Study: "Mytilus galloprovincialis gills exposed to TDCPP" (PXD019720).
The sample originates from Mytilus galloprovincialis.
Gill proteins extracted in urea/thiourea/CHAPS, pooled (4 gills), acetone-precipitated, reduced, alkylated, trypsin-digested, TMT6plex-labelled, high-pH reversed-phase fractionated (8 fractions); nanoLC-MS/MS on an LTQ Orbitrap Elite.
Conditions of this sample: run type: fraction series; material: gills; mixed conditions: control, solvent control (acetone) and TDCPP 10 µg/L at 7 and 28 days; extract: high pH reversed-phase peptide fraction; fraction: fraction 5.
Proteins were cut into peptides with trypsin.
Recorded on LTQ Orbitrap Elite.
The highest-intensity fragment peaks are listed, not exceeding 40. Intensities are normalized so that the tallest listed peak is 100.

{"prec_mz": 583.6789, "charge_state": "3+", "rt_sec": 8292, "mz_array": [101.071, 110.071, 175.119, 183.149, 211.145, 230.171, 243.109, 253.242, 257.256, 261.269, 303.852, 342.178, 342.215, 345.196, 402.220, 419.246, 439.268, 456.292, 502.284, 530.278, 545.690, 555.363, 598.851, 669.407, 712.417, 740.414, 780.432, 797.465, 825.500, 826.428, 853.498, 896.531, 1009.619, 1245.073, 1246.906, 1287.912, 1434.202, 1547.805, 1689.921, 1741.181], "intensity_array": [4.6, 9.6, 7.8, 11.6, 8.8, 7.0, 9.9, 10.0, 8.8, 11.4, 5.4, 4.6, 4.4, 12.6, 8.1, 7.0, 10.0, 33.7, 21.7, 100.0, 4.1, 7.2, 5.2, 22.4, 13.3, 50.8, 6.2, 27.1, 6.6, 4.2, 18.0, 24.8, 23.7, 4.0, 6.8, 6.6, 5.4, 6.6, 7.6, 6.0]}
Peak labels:
175.119	y1 +R
456.292	y4 +PIA
555.363	y5 +V
669.407	y6 +N
797.465	y7 +Q
896.531	y8 +V
1009.619	y9 +L
345.196	b1 +[TMT6plex]-N[Deamidated]
402.220	b2 +G
530.278	b3 +Q
740.414	b5 +PL
853.498	b6 +L
342.215	y3-NH3
439.268	y4-NH3
780.432	y7-NH3
502.284	a3
712.417	a5
825.500	a6
183.149	int PL-CO
211.145	int PL
243.109	int QN
342.178	int VQN
101.071	Q immonium
230.171	intact tag
Matches:
#1 [TMT6plex]-N[Deamidated]GQPLLVQNVPIAR [99%]
Mods: a TMT 6/10/11-plex tag on the N-terminus and deamidation on N1; Mass error: +0.1 ppm; Explained intensity: 80%; Bond coverage: 10 of 13; Residues whose order the peaks leave open: P4-L5, P11-A13